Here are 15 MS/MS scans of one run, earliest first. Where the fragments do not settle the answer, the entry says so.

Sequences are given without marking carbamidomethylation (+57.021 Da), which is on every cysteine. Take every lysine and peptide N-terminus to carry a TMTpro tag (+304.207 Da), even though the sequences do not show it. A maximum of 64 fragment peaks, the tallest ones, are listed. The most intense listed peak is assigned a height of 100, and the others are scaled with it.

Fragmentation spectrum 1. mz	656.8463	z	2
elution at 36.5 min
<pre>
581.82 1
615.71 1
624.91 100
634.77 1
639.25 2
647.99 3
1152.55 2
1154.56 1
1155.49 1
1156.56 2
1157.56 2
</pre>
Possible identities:
1. AM[Oxidation]EQLSASR, 60%
Peak assignments:
* 647.99 = p-H2O^2

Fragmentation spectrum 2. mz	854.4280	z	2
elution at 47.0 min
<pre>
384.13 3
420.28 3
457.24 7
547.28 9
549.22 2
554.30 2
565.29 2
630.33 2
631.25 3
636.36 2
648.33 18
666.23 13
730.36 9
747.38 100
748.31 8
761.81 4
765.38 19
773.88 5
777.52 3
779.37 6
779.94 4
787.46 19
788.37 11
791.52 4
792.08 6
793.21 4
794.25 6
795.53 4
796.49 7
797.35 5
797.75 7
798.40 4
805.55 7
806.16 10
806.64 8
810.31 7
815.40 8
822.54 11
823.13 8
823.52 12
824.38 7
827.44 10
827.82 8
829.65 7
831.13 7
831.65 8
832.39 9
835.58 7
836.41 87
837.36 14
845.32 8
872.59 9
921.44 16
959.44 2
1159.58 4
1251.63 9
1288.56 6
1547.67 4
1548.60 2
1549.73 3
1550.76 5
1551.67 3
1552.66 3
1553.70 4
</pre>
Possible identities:
1. DESLGDSSGVPGQR, 90%
Peak assignments:
* 787.46 = y8
* 921.44 = b6
* 1251.63 = b10
* 845.32 = p-H2O^2
* 457.24 = y4
* 1288.56 = y13
* 1159.58 = y12
* 420.28 = b1
* 549.22 = b2
* 959.44 = y10
* 636.36 = b3

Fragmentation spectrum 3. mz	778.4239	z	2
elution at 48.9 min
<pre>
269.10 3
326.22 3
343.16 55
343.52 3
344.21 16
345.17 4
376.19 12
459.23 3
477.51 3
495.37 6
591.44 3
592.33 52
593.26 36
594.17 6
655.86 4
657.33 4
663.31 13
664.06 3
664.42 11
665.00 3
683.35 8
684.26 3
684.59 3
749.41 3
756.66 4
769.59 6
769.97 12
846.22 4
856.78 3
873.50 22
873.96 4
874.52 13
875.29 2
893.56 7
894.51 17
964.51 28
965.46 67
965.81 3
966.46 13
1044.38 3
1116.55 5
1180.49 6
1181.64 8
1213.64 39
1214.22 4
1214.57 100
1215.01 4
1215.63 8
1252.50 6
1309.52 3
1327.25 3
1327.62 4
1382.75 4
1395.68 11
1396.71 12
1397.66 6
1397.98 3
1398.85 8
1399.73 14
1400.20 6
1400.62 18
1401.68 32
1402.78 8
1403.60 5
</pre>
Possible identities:
1. ATDAPIPAGDPAR, 99%
Peak assignments:
* 343.16 = y3
* 592.33 = b3
* 1213.64 = b10
* 964.51 = y10
* 873.50 = b6
* 663.31 = b4
* 376.19 = b1
* 683.35 = y7
* 893.56 = y9
* 1180.49 = y12
* 769.59 = p-H2O^2
* 326.22 = y3-NH3
* 459.23 = b2-H2O
* 684.26 = y7 13C

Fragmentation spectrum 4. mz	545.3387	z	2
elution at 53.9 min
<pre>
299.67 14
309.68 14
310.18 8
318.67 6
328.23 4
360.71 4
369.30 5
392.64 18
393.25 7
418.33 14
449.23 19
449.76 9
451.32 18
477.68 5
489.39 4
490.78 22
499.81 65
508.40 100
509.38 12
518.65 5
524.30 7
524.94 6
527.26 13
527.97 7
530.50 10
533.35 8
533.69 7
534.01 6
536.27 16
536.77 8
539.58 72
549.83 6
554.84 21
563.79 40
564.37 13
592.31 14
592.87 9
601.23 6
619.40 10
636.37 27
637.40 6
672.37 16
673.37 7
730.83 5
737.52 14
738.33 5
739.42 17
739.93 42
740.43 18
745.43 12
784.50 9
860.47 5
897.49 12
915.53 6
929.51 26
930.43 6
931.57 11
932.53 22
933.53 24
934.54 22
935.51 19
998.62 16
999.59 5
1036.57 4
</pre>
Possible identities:
1. LAAGQLGR, 90%
Peak assignments:
* 536.27 = p-H2O^2
* 672.37 = y7
* 418.33 = b1
* 897.49 = b7-H2O
* 745.43 = b5
* 530.50 = y5
* 673.37 = y7 13C
* 601.23 = y6
* 915.53 = b7
* 489.39 = b2
* 328.23 = y3-NH3

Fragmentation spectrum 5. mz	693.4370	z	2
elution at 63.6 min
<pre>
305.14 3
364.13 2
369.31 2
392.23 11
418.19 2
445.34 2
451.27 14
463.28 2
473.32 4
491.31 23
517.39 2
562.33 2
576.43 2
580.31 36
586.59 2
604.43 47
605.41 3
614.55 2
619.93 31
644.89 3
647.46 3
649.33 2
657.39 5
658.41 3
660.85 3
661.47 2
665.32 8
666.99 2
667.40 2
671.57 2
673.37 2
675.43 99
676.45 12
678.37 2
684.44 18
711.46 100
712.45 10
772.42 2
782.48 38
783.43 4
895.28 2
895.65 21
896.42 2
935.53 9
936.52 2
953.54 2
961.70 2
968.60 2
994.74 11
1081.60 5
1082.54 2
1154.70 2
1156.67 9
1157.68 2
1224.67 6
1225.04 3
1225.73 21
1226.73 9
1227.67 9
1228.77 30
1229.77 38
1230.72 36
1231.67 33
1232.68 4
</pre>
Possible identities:
1. SVLAPYK, 99%
Peak assignments:
* 711.46 = y3
* 675.43 = b4
* 604.43 = b3
* 782.48 = y4
* 491.31 = b2
* 895.65 = y5
* 684.44 = p-H2O^2
* 451.27 = y1
* 676.45 = b4 13C
* 994.74 = y6
* 392.23 = b1
* 712.45 = y3 13C
* 935.53 = b6
* 657.39 = b4-H2O
* 473.32 = b2-H2O
* 783.43 = y4 13C
* 647.46 = a4
* 605.41 = b3 13C
* 364.13 = a1
* 576.43 = a3
* 614.55 = y2
* 936.52 = b6 13C
* 463.28 = a2

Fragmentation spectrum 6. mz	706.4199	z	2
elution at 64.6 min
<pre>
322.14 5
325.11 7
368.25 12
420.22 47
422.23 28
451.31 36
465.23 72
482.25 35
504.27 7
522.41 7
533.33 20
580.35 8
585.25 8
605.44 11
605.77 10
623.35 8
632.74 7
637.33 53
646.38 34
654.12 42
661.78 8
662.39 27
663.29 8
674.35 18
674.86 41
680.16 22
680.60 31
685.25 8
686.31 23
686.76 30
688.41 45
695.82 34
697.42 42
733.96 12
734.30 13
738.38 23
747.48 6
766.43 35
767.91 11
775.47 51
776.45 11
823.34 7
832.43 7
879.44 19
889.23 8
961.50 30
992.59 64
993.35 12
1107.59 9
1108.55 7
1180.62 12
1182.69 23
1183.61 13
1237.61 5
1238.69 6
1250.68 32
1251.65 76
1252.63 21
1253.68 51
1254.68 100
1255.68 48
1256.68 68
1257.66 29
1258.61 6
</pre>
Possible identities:
1. DLLEGEK, 99%
Peak assignments:
* 992.59 = y6
* 637.33 = y3
* 775.47 = b4
* 420.22 = b1
* 697.42 = p-H2O^2
* 451.31 = y1
* 766.43 = y4
* 646.38 = b3
* 961.50 = b6
* 533.33 = b2
* 879.44 = y5
* 776.45 = b4 13C
* 580.35 = y2
* 832.43 = b5
* 747.48 = a4

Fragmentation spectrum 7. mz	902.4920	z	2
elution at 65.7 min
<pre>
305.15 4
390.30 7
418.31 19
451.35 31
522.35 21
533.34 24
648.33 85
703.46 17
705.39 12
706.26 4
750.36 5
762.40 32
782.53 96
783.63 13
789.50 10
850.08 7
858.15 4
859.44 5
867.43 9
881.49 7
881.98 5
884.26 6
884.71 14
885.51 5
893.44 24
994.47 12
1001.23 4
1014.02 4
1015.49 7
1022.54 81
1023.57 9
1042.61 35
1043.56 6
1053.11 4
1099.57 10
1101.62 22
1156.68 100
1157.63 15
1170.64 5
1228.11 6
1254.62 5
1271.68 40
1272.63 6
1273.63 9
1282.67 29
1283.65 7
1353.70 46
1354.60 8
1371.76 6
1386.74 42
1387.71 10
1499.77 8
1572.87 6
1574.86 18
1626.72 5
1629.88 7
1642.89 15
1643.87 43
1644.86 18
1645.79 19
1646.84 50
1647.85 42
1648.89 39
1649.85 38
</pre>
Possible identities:
1. IDDGGPYPYAK, 99%
Peak assignments:
* 1156.68 = y8
* 782.53 = y4
* 648.33 = b3
* 1022.54 = b7
* 1353.70 = b10
* 1386.74 = y10
* 1271.68 = y9
* 1042.61 = y6
* 762.40 = b5
* 451.35 = y1
* 1282.67 = b9
* 533.34 = b2
* 893.44 = p-H2O^2
* 1101.62 = b8-H2O
* 522.35 = y2
* 418.31 = b1
* 1157.63 = y8 13C
* 783.63 = y4 13C
* 705.39 = b4
* 1387.71 = y10 13C
* 1099.57 = y7
* 1023.57 = b7 13C
* 1354.60 = b10 13C
* 390.30 = a1
* 1283.65 = b9 13C
* 1272.63 = y9 13C
* 1043.56 = y6 13C
* 859.44 = b6
* 706.26 = b4 13C

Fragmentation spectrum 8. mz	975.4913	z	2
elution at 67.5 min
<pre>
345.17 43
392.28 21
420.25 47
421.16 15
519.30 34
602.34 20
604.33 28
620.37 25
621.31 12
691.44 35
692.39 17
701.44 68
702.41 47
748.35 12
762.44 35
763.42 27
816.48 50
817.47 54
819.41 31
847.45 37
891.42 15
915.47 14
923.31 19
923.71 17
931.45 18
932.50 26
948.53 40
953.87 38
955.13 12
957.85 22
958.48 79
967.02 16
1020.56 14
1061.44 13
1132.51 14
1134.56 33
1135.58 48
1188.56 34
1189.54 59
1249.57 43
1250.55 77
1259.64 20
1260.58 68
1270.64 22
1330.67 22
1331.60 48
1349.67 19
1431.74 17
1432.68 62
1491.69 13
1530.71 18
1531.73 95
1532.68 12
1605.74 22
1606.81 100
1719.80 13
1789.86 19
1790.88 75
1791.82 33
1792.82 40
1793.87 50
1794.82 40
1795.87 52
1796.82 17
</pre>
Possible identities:
1. DVTAAGAEDDVAADLGR, 99%
Peak assignments:
* 701.44 = y7
* 816.48 = y8
* 420.25 = b1
* 1249.57 = b10
* 345.17 = y3
* 762.44 = b5
* 691.44 = b4
* 1188.56 = y12
* 519.30 = b2
* 1134.56 = b9
* 819.41 = b6
* 620.37 = b3
* 1605.74 = b14
* 1330.67 = y14
* 392.28 = a1
* 1259.64 = y13
* 602.34 = y6 or b3-H2O
* 1530.71 = y16
* 931.45 = y9
* 692.39 = b4 13C
* 1431.74 = y15
* 421.16 = b1 13C
* 621.31 = b3 13C

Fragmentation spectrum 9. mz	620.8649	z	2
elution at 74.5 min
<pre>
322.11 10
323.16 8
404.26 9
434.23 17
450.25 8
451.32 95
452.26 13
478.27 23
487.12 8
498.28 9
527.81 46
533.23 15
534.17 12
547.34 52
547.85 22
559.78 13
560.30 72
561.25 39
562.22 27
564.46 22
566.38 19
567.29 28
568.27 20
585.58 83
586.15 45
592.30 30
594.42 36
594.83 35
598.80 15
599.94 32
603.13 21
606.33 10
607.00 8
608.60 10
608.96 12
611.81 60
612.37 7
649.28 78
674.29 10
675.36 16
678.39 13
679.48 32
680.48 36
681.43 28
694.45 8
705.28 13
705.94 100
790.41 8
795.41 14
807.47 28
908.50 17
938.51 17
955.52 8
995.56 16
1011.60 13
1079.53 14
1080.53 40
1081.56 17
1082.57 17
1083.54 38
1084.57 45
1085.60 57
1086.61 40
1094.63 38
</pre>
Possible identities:
1. EITFLSAR, 90%
Peak assignments:
* 611.81 = p-H2O^2
* 547.34 = b2
* 807.47 = y7
* 434.23 = b1
* 908.50 = b5
* 995.56 = b6
* 795.41 = b4
* 404.26 = y7^2
* 790.41 = y7-NH3
* 694.45 = y6

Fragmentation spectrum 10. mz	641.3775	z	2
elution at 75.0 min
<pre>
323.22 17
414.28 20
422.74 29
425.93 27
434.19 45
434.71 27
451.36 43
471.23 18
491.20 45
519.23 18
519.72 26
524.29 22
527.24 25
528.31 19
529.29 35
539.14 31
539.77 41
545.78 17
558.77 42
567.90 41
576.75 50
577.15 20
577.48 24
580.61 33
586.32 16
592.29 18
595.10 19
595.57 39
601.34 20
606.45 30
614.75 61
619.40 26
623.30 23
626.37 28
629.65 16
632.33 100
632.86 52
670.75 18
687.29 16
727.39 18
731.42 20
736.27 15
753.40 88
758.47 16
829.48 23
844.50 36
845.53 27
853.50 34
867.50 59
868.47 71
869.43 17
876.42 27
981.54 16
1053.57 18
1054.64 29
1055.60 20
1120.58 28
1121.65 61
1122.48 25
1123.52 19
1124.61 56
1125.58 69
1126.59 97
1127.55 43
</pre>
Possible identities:
1. TLSFPLSGR, 90%
Peak assignments:
* 632.33 = p-H2O^2
* 753.40 = b4
* 491.20 = a2
* 529.29 = y5
* 606.45 = b3
* 876.42 = y8
* 414.28 = y4-H2O
* 519.23 = b2

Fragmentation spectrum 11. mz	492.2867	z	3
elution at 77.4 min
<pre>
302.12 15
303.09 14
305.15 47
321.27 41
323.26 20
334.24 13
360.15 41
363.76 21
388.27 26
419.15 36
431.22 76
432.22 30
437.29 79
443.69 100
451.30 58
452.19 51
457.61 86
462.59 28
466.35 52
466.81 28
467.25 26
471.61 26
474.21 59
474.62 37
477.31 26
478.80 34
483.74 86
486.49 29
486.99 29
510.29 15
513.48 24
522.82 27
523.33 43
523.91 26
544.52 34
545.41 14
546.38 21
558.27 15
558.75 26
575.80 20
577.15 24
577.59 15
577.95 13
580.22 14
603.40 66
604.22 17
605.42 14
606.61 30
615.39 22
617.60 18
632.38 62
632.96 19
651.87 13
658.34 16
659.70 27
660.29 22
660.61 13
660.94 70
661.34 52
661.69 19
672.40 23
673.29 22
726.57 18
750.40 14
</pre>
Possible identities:
1. IQAWGALAQGR, 75%
2. LQAWGALAQGR, 15%
These differ only by I and L, which have the same mass.
Peak assignments under the best match:
* 431.22 = y4
* 466.35 = b6^2
* 360.15 = y3
* 432.22 = y4 13C
* 486.49 = p-H2O^3
* 522.82 = b7^2
* 672.40 = y7
* 615.39 = y6
* 546.38 = b2
* 558.27 = b8^2

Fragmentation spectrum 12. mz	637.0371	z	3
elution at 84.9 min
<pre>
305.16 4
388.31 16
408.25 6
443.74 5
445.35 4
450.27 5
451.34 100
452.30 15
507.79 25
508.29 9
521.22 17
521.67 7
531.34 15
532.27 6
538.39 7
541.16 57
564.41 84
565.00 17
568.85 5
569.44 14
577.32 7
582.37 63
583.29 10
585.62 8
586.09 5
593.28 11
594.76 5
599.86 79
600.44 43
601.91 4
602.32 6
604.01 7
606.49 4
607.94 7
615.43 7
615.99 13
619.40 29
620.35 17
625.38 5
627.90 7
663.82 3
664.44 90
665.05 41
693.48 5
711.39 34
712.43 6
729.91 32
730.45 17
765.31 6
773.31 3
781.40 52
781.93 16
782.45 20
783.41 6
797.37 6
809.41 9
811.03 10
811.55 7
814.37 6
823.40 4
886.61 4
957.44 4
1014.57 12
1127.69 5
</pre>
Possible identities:
1. LLPEEQLAEMK, 99%
Peak assignments:
* 451.34 = y1
* 664.44 = b9^2
* 564.41 = b7^2
* 599.86 = b8^2
* 582.37 = y2
* 600.44 = a3
* 711.39 = y3
* 729.91 = b10^2
* 507.79 = b6^2
* 782.45 = y4
* 531.34 = b2
* 452.30 = y1 13C
* 1014.57 = b6
* 583.29 = y2 13C
* 712.43 = y3 13C
* 532.27 = b2 13C
* 783.41 = y4 13C
* 693.48 = y3-H2O
* 1127.69 = b7
* 443.74 = b5^2
* 886.61 = b5

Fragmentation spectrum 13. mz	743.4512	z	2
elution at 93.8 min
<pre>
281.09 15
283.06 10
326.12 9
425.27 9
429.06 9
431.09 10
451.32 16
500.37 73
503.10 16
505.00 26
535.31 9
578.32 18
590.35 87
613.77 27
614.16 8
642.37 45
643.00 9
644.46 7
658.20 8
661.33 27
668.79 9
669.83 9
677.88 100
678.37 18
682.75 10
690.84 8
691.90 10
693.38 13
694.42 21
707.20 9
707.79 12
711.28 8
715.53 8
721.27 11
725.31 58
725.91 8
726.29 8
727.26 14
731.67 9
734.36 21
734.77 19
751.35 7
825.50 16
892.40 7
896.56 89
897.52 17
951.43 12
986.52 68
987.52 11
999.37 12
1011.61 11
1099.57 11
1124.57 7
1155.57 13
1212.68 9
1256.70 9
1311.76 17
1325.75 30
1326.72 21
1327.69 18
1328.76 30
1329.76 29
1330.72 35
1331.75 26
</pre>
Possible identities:
1. GLDAPLDLIVR, 99%
Peak assignments:
* 896.56 = y8
* 590.35 = b3
* 500.37 = y4
* 986.52 = b7
* 661.33 = b4
* 734.36 = p-H2O^2
* 897.52 = y8 13C
* 1311.76 = b10
* 825.50 = y7
* 1011.61 = y9
* 987.52 = b7 13C
* 1099.57 = b8
* 1212.68 = b9
* 644.46 = b4-NH3
* 1124.57 = y10

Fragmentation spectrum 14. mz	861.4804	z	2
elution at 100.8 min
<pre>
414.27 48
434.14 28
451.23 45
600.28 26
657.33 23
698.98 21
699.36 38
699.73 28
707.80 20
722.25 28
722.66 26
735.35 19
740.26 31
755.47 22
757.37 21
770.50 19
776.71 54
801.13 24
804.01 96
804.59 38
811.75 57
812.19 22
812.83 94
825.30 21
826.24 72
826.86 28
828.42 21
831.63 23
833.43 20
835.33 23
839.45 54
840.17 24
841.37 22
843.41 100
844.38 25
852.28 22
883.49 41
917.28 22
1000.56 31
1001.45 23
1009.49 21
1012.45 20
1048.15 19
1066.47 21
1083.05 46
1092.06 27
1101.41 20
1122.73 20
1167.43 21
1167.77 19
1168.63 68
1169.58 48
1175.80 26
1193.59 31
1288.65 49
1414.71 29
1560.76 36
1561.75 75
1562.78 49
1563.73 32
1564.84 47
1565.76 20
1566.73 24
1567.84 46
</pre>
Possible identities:
1. ELYEGLLAAWRP, 99%
Peak assignments:
* 804.01 = b11^2
* 839.45 = b4
* 1288.65 = y11
* 883.49 = y8
* 1193.59 = b8
* 434.14 = b1
* 600.28 = y5
* 852.28 = p-H2O^2
* 1009.49 = b6
* 1012.45 = y9
* 1122.73 = b7

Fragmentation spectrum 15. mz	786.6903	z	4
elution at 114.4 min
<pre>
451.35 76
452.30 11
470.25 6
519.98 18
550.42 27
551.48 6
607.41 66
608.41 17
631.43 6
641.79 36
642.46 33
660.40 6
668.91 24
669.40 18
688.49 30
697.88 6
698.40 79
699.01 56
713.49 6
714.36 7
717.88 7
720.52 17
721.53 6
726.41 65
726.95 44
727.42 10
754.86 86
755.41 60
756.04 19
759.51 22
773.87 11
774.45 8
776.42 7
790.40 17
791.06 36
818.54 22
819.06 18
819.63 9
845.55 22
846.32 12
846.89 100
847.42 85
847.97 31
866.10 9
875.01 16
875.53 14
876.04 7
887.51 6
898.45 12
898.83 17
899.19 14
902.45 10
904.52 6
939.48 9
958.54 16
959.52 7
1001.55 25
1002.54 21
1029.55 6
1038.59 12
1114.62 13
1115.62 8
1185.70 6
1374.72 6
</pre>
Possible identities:
1. DVADAYVDELIALDPITGTFLGVK, 90%
Peak assignments:
* 846.89 = b13^2
* 451.35 = y1
* 607.41 = y3
* 726.41 = y11^2
* 550.42 = y2
* 668.91 = y10^2
* 818.54 = y13^2
* 519.98 = b7^2
* 790.40 = b12^2
* 608.41 = y3 13C
* 720.52 = y4
* 875.01 = y14^2
* 1038.59 = b7
* 452.30 = y1 13C
* 866.10 = y14-H2O^2
* 939.48 = b6
* 776.42 = b5
* 904.52 = b14^2
* 721.53 = y4 13C
* 551.48 = y2 13C

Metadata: Organism: Streptomyces formicae. Recorded for this sample: material: whole-cell biomass; medium: SFM agar; time: 5 days growth. The digestion used trypsin. Fragmentation was carried out by CID, with Orbitrap Eclipse as the instrument. Low-resolution MS/MS; allow 0.5 m/z on fragment masses.